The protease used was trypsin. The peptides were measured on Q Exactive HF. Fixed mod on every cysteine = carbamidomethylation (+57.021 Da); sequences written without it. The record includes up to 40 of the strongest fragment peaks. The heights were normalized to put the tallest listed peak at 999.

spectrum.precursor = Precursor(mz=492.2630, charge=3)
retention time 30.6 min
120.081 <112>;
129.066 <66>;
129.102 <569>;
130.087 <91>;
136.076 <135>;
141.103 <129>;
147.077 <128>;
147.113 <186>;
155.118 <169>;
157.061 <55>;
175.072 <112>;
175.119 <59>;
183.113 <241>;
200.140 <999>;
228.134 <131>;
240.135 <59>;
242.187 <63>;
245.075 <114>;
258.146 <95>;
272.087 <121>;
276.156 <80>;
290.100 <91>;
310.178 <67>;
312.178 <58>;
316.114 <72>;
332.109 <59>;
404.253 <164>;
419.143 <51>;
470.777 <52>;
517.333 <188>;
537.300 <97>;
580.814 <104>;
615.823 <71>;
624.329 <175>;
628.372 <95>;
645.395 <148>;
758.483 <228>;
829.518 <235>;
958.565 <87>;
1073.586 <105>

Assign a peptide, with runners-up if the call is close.
NISSDEALQLKEK
Certainty: firm, 99%

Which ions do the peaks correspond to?
147.113 = y1; 276.156 = y2; 404.253 = y3; 517.333 = y4; 645.395 = y5; 758.483 = y6; 829.518 = y7; 958.565 = y8; 1073.586 = y9; 537.300 = y9^2+; 580.814 = y10^2+; 624.329 = y11^2+; 228.134 = b2; 129.102 = y1-H2O; 130.087 = y1-NH3; 258.146 = y2-H2O; 628.372 = y5-NH3; 470.777 = y8-H2O^2+; 615.823 = y11-NH3^2+; 200.140 = a2; 147.077 = int. SS-CO; 157.061 = int. SS-H2O; 175.072 = int. SS; 242.187 = int. LK; 245.075 = int. DE; 272.087 = int. SSD-H2O; 290.100 = int. SSD; 316.114 = int. DEA; 332.109 = int. SDE; 419.143 = int. SSDE

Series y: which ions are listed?
y1, y2, y3, y4, y5, y6, y7, y8, y9, y10 and y11.

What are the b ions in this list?
b2.